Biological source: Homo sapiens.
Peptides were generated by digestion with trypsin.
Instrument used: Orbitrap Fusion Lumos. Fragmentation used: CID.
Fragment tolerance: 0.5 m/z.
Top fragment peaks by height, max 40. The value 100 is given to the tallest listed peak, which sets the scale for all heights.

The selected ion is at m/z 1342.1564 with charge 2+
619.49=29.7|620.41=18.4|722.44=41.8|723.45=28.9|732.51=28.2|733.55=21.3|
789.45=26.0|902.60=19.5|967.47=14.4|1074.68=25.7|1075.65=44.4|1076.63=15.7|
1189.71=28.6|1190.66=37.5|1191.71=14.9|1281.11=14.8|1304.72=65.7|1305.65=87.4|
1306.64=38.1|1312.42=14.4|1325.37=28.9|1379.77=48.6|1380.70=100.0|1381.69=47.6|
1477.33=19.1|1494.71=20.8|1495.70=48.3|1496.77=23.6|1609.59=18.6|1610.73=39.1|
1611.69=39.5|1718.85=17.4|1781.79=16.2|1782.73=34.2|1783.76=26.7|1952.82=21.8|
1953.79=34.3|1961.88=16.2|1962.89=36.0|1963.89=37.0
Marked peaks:
* 619.49 = b3
* 722.44 = y5
* 732.51 = b4
* 789.45 = b5
* 902.60 = b6
* 967.47 = y17-H2O++
* 1074.68 = b8
* 1189.71 = b9
* 1190.66 = y9-H2O
* 1191.71 = y9-H2O isotope
* 1304.72 = b10
* 1305.65 = y10-NH3
* 1306.64 = y10-NH3 isotope
* 1379.77 = y11
* 1494.71 = y12
* 1609.59 = y13
* 1781.79 = y15
* 1961.88 = b16
Proposed peptide: [+229.1629]-IFELGLGDDDGNLEEDFITWR (90%)
Modified residues: a TMT 6/10/11-plex tag on the N-terminus
Precursor mass error: -1.3 ppm
Share of listed intensity explained: 45%
Bond coverage: 8 of 20
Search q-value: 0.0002